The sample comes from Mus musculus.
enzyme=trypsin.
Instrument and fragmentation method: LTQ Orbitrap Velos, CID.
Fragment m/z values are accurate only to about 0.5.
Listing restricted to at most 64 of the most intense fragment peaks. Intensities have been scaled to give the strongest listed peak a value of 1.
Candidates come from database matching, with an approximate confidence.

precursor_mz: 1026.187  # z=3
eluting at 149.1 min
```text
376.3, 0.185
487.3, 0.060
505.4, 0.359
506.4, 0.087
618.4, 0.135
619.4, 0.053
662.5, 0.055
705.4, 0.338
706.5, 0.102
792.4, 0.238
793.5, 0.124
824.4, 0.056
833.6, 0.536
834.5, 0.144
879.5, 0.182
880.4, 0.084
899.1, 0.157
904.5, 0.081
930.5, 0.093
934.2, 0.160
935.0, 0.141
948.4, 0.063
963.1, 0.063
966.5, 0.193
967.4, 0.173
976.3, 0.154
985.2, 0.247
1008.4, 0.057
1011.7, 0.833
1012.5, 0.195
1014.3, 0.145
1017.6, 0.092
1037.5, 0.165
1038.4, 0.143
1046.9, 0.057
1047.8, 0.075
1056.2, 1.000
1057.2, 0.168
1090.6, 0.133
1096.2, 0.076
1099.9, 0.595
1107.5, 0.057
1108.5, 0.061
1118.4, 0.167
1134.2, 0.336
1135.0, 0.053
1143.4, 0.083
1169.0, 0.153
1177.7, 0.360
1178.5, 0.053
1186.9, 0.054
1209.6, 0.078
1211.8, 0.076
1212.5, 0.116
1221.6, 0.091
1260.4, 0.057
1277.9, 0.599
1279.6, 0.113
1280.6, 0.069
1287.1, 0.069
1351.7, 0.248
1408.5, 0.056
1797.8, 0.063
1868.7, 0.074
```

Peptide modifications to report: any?
Yes. Modification(s): a TMT 6/10/11-plex tag on the N-terminus, N-ethylmaleimide on C2 and a TMT 6/10/11-plex tag on K23.

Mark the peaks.
376.3: y1 +K(tmt), 505.4: y2 +E, 618.4: y3 +L, 705.4: y4 +S, 792.4: y5 +S, 879.5: y6 +S, 966.5: y7 +S, 1037.5: y8 +A, 1108.5: y9 +A, 1209.6: y10 +T, 1797.8: y15, 904.5: b5, 1017.6: b6 +L, 1279.6: b8 +DF, 1408.5: b9 +E, 899.1: b12++ +QEM, 934.2: b13++ +A, 985.2: b14++ +T, 1056.2: b16++ +AA, 1099.9: b17++ +S, 1143.4: b18++ +S, 1287.1: b21++ +SSL, 487.3: y2-H2O, 948.4: y7-H2O, 824.4: b11-H2O++, 1011.7: b15-H2O++, 1046.9: b16-H2O++, 1134.2: b18-H2O++, 1177.7: b19-H2O++, 1277.9: b21-H2O++, 833.6: b11++ or b4, 976.3: b14-H2O++ or b14-NH3++, 1090.6: y9-H2O or b17-H2O++, 506.4: y2 isotope, 619.4: y3 isotope, 793.5: y5 isotope, 880.4: y6 isotope

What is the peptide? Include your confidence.
(tmt)-LC(nem)YVALDFEQEMATAASSSSLEK(tmt)
Match confidence: firm, 99%

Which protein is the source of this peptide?
Actin, cytoplasmic 2 (Actg1, P63260), residues 216 to 238 (other genes whose proteins hold it: 1).

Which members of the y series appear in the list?
y1, y2, y3, y4, y5, y6, y7, y8, y9, y10 and y15.

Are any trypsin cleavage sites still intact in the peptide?
None were missed.